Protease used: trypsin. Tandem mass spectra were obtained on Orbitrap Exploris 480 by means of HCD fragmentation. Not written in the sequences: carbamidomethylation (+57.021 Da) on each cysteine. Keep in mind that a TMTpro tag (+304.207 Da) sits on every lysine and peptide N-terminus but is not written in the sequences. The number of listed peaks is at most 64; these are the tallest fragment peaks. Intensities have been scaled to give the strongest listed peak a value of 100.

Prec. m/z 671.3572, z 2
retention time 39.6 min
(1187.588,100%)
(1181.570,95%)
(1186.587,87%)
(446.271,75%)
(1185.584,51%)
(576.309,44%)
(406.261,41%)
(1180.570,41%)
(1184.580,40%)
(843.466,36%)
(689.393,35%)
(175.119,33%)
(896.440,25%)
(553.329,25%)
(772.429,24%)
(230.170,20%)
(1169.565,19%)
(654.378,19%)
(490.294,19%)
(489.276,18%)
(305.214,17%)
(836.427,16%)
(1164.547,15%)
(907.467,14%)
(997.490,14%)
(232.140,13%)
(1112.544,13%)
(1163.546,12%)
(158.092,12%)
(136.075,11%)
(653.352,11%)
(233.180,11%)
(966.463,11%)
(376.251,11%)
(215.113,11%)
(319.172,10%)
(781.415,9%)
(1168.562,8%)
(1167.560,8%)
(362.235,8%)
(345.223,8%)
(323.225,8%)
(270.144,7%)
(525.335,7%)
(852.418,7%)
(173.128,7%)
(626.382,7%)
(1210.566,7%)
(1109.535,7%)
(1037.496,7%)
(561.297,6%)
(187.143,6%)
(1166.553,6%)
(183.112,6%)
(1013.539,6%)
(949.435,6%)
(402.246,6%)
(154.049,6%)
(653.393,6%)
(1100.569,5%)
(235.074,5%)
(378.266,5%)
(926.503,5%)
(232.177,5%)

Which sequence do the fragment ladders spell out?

From precursor m/z 671.3572 and charge 2+, the neutral mass comes to 1340.700 Da.

y-ion ladder, read starting at the C-terminus, from H2O plus a proton (19.018):
y1 175.119: +156.101 = R
y2 232.140: +57.021 = G
y3 345.223: +113.083 = L/I
y4 446.271: +101.048 = T
y5 561.297: +115.026 = D
y7 852.418: +291.121 = maybe Q + Y; order not shown
y8 966.463: +114.045 = N
Last y ion to whole peptide (MH+): 375.24 = A with the terminal +304.21

Start at 1.007 (a proton) and follow the b series from the N-terminus:
b1 376.251: +375.244 = A with the terminal +304.21
b2 490.294: +114.043 = N
b3 653.352: +163.058 = Y
b4 781.415: +128.063 = Q
b5 896.440: +115.025 = D
b6 997.490: +101.050 = T
Step from the final b ion to the whole peptide (MH+ - H2O): 326.21 = unidentified residues

For the matched peptide, ANYQDTIGR, the calculated mass is 1340.701 Da. These steps cannot tell L from I.

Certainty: 0.99
Peak assignments: 175.119 y1, 232.140 y2, 345.223 y3, 446.271 y4, 561.297 y5, 852.418 y7, 966.463 y8, 376.251 b1, 490.294 b2, 653.352 b3, 781.415 b4, 896.440 b5, 997.490 b6, 158.092 y1-NH3, 215.113 y2-NH3, 949.435 y8-NH3, 136.075 immonium Y, 305.214 tag ion